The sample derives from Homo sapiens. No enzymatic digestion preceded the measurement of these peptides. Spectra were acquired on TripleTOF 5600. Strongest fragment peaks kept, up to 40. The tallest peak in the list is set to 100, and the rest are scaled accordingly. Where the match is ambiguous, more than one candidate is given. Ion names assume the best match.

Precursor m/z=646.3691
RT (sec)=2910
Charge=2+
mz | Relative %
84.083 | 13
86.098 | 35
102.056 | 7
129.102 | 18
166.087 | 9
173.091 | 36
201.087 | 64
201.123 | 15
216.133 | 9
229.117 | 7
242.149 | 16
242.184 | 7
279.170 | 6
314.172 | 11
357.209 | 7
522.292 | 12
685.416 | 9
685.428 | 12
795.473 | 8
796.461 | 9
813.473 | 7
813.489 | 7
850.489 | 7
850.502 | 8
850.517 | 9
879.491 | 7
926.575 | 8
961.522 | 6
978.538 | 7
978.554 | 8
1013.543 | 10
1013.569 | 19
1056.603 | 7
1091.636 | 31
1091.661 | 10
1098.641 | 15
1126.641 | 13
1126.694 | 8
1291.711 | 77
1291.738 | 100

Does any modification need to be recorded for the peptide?
None to report.

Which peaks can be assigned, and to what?
166.087 [y1+]; 279.170 [y2+]; 522.292 [y4+]; 850.502 [y7+]; 978.554 [y8+]; 1091.636 [y9+]; 201.087 [b2+]; 314.172 [b3+]; 1013.569 [b9+]; 1126.641 [b10+]; 961.522 [y8-NH3+]; 173.091 [a2+]; 86.098 [L/I immonium]; 102.056 [E immonium]

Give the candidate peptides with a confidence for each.
AELQSKLKDLF, probability 99%

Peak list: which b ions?
b2, b3, b9 and b10.

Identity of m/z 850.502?
That's y7+ at m/z 850.502, in other words the last 7 residues (SKLKDLF), charge 1+.

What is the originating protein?
Kinetochore protein NDC80 homolog (NDC80, O14777), residues 248 to 258.